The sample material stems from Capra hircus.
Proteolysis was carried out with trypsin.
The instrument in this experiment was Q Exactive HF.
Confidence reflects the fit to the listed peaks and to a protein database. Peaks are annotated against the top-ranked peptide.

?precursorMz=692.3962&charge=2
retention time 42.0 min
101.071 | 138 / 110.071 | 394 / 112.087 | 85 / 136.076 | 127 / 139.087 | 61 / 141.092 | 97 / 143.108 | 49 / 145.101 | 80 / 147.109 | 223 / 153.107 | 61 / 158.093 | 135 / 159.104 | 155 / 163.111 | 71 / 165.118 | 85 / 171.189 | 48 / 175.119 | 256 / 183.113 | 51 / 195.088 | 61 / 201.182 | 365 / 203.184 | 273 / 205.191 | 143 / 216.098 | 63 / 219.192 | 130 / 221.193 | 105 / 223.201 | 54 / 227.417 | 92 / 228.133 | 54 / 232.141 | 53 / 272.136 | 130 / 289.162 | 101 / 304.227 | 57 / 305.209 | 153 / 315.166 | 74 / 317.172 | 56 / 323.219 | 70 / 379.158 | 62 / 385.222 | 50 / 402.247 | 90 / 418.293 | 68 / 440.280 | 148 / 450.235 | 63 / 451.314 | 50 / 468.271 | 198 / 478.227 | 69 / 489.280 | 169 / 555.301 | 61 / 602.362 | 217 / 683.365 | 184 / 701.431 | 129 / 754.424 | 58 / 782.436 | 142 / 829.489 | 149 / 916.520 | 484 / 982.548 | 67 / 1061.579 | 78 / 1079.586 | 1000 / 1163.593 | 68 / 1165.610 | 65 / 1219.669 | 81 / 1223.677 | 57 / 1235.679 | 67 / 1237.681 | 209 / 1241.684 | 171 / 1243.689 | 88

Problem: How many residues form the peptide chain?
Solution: It contains 10 residues.

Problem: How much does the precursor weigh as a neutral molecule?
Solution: Evaluating 2 × (m/z − 1.00728) gives 1382.778 Da.

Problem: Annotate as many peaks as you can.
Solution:
y1 +R	175.119
y2 +G	232.141
y3 +G	289.162
y4 +L	402.247
y5 +S	489.280
y6 +L	602.362
y7 +V	701.431
y8 +Q	829.489
y9 +S	916.520
b1 +(+304.21)-Y	468.271
b2 +S	555.301
b3 +Q	683.365
b4 +V	782.436
b6 +LS	982.548
y1-NH3	158.093
y3-NH3	272.136
y4-NH3	385.222
a1	440.280
internal-LGG	228.133
internal-SQV	315.166
imm(Q)	101.071
imm(R-NH3)	112.087
imm(Y)	136.076

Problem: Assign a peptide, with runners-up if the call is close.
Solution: (+304.21)-YSQVLSLGGR
Probability correct: 99%

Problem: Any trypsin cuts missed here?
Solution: None present.

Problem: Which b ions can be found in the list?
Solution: b1, b2, b3, b4 and b6.

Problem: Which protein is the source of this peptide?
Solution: DNA repair protein XRCC1 (XRCC1, A0A452FF47), residues 368 to 377; the same sequence is also encoded elsewhere (other genes: 4).

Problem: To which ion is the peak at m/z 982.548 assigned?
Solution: m/z 982.548 is due to b6, that is, the first 6 residues (YSQVLS), charge 1+.